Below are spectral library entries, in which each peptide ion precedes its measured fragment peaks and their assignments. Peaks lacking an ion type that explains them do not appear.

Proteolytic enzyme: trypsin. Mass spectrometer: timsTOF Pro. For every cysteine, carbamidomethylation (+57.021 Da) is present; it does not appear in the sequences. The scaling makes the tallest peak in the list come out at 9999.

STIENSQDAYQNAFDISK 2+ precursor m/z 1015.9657
[2030.927, 9999] "precursor"
[1729.746, 815] "y15"
[1156.569, 319] "y10"
[1109.469, 205] "b10"
[963.434, 272] "y17-H2O²⁺"
[946.408, 345] "b9"
[928.393, 361] "b9-H2O"
[922.466, 405] "y8"
[921.928, 195] "y16²⁺"
[875.370, 278] "b8"
[800.870, 369] "y14²⁺"
[794.400, 774] "y7"
[760.343, 195] "b7"
[743.315, 218] "b7-NH3"
[680.357, 836] "y6"
[632.288, 189] "b6"
[609.318, 1451] "y5"
[545.253, 257] "b5"
[462.252, 737] "y4"
[431.213, 561] "b4"
[357.176, 202] "int IEN"
[347.230, 239] "y3"
[234.141, 371] "y2"
How sure: firm, 99%

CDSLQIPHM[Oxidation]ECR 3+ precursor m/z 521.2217
[1086.479, 215] "y8"
[1022.480, 505] "y8-CH4SO"
[958.419, 498] "y7"
[894.421, 980] "y7-CH4SO"
[845.335, 4995] "y6"
[827.317, 359] "y6-H2O"
[781.337, 9999] "y6-CH4SO"
[748.284, 1379] "y5"
[684.285, 2668] "y5-CH4SO"
[611.223, 1008] "y4"
[586.225, 311] "b5-H2O"
[547.226, 2392] "y4-CH4SO"
[476.178, 228] "b4"
[464.189, 645] "y3"
[458.166, 287] "b4-H2O"
[446.179, 219] "y3-H2O"
[444.206, 256] "int DSLQ"
[363.094, 667] "b3"
[345.084, 375] "b3-H2O"
[335.147, 609] "y2"
[329.179, 271] "int SLQ"
[276.063, 336] "b2"
How sure: firm, 99%

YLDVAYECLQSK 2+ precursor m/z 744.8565
[1325.634, 557] "y11"
[1212.554, 4882] "y10"
[1195.523, 540] "y10-NH3"
[1097.524, 2387] "y9"
[998.456, 9999] "y8"
[980.445, 270] "y8-H2O"
[927.421, 7416] "y7"
[764.357, 3581] "y6"
[725.354, 316] "b6"
[635.316, 2773] "y5"
[562.283, 1171] "b5"
[534.293, 576] "a5"
[491.245, 941] "b4"
[475.286, 966] "y4"
[463.254, 1671] "a4"
[449.202, 843] "int DVAY"
[403.159, 682] "int ECL"
[402.175, 433] "int CLQ"
[392.179, 6415] "b3"
[362.200, 484] "y3"
[277.153, 682] "b2"
[249.157, 2026] "a2"
How sure: firm, 99%

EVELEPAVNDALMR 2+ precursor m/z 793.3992
[1228.639, 519] "y11"
[1115.542, 1067] "y10"
[986.505, 9999] "y9"
[889.450, 447] "y8"
[818.415, 437] "y7"
[719.348, 1432] "y6"
[600.285, 954] "b5"
[490.279, 303] "y4"
[471.242, 725] "b4"
[453.237, 282] "b4-H2O"
[372.174, 270] "int ELE"
[358.159, 587] "b3"
How sure: firm, 99%